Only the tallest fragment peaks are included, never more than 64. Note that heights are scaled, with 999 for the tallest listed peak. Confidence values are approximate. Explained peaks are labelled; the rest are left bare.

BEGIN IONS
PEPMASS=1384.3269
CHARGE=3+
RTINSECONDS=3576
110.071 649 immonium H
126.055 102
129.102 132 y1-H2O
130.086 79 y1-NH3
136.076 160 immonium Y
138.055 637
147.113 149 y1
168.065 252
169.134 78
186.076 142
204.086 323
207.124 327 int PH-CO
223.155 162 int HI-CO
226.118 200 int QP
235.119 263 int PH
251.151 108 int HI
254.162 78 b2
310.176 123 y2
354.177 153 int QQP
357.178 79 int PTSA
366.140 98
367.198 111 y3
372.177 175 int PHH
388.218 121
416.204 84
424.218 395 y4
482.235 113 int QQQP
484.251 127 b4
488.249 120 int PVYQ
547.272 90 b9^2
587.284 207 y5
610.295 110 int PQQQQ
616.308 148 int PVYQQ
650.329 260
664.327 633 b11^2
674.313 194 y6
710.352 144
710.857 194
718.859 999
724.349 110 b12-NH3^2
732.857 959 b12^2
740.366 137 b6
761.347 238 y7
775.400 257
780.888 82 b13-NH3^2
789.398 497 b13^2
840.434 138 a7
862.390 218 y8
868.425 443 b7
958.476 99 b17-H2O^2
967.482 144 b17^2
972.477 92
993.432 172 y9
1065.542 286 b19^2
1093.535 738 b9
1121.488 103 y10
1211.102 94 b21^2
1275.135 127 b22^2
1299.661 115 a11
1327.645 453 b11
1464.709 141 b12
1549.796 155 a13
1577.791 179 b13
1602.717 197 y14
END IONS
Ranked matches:
#1 RPTEQQQPQPHHIPTSAPVYQQPQQQQMTSSYGGYK	99%
PTMs: none
Molecular formula: C180H272N54O58S
Precursor error: -3.0 ppm
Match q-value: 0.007
Protein: LIM and SH3 domain protein 1 (Lasp1, Q61792)
Position in protein: 154-189
Organism: Mus musculus
Order taken from the database: R1-P2, T3-E4, P8-Q9, P10-H11, P14-A17, P18-V19, Y20-Q21, P23-Q26

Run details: Sample: Mus musculus. The study maps site-specific N-glycoforms across six mouse tissues (kidney, liver, pancreas, spleen, stomach, testis) to compare glycan heterogeneity between tissues. It uses an MS1-based glycopeptide detection method (Glyco-RIDGE). Glycopeptides were desialylated and some were fractionated on reversed-phase (ODS) before LC-MS. Sample conditions: material: spleen. The proteins underwent trypsin digestion. Run on LTQ Orbitrap Velos.